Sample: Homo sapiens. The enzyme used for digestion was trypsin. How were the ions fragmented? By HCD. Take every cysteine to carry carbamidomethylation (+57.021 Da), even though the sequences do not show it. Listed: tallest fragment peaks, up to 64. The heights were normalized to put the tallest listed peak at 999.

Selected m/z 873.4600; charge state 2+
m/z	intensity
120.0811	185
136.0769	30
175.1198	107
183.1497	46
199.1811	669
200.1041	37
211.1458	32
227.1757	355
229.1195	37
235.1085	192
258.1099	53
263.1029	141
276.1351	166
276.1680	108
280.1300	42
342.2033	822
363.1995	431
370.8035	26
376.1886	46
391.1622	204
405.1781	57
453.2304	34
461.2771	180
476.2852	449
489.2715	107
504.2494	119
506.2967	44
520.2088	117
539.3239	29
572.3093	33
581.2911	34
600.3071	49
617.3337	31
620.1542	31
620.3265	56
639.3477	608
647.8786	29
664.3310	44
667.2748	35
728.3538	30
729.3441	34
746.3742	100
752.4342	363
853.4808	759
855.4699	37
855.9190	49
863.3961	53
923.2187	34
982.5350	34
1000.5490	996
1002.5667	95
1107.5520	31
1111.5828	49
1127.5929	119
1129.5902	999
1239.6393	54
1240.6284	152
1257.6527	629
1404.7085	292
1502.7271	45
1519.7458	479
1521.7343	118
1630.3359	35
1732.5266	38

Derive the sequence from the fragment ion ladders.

The precursor is at m/z 873.4600, its charge is 2+, and its neutral mass is 1744.905 Da.

y ladder, starting at 19.018 for water plus a proton, read from the C-terminus:
y1 175.1198: +156.1020 = R
y2 276.1680: +101.0482 = T
y3 363.1995: +87.0315 = S
y4 476.2852: +113.0857 = L/I
y5 639.3477: +163.0625 = Y
y6 752.4342: +113.0865 = L/I
y7 853.4808: +101.0466 = T
y8 1000.5490: +147.0682 = F
y9 1129.5902: +129.0412 = E
y10 1257.6527: +128.0625 = Q
y11 1404.7085: +147.0558 = F
y12 1519.7458: +115.0373 = D
Whole peptide (MH+) minus the last y ion: 226.17 = a gap consistent with L/I + L/I

For the b series, read from the N-terminus and start from a proton (1.007):
b2 227.1757: +226.1684 = a gap consistent with L/I + L/I
b3 342.2033: +115.0276 = D
b4 489.2715: +147.0682 = F
b5 617.3337: +128.0622 = Q
b6 746.3742: +129.0405 = E

Sequence with mass gaps: <226.1684>DFQEFTLYLSTR. L is written for L/I.

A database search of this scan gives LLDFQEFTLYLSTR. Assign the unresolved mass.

LL weighs 226.168, for the gap of 226.1684.
Whole peptide: calculated 1744.904 Da, measured 1744.905.

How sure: secure
Fragment assignments: imm F 120.08; imm Y 136.08; y1+ 175.12; a2+ 199.18; b2+ 227.18; internal LD 229.12; internal DF-CO 235.11; internal QE 258.11; internal DF 263.10; internal FQ 276.14; y2+ 276.17; b3+ 342.20; y3+ 363.20; internal LDF 376.19; internal DFQ 391.16; internal FQE 405.18; a4+ 461.28; y4+ 476.29; b4+ 489.27; internal LDFQ 504.25; internal DFQE 520.21; b5-NH3+ 600.31; b5+ 617.33; y10-H2O++ 620.33; y5+ 639.35; b6-NH3+ 729.34; b6+ 746.37; y6+ 752.43; y7+ 853.48; y8-H2O+ 982.54; y8+ 1000.55; y9-H2O+ 1111.58; y9+ 1129.59; y10-H2O+ 1239.64; y10-NH3+ 1240.63; y10+ 1257.65; y11+ 1404.71; y12-NH3+ 1502.73; y12+ 1519.75